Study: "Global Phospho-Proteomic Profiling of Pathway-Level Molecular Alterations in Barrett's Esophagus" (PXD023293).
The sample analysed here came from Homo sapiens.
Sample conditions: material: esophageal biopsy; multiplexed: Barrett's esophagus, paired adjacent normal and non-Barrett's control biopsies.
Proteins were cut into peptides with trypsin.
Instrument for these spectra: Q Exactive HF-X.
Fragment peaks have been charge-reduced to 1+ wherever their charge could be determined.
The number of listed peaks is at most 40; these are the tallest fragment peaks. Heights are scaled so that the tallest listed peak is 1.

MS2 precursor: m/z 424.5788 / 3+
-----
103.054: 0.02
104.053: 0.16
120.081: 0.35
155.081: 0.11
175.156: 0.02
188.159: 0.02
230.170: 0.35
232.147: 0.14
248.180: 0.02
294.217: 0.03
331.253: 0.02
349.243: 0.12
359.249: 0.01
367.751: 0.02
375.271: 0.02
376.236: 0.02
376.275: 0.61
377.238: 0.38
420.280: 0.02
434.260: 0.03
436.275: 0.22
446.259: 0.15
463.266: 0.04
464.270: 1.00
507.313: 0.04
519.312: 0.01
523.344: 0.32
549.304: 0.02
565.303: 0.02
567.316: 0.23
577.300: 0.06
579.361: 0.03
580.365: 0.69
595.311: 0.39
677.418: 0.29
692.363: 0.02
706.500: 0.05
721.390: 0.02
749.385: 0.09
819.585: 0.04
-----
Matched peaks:
M immonium: 104.053
F immonium: 120.081
int. PG: 155.081
tag ion: 230.170
a1: 349.243
y1-NH3: 359.249
y1: 376.275
b1: 377.238
a2: 436.275
b2-H2O: 446.259
b2: 464.270
y2: 523.344
a3: 567.316
b3-H2O: 577.300
y3: 580.365
b3: 595.311
y4: 677.418
b4: 692.363
a5: 721.390
b5: 749.385
Proposed sequence: [TMT6plex]-FSMPGFK[TMT6plex] - firm, 99%
Mods: a TMT 6/10/11-plex tag on the N-terminus and a TMT 6/10/11-plex tag on K7; Chemical formula: C55[13C]8H96N10[15N]2O13S; Bonds covered: 6 of 6; Protein: Neuroblast differentiation-associated protein AHNAK (AHNAK, Q09666); Residues whose order the peaks leave open: none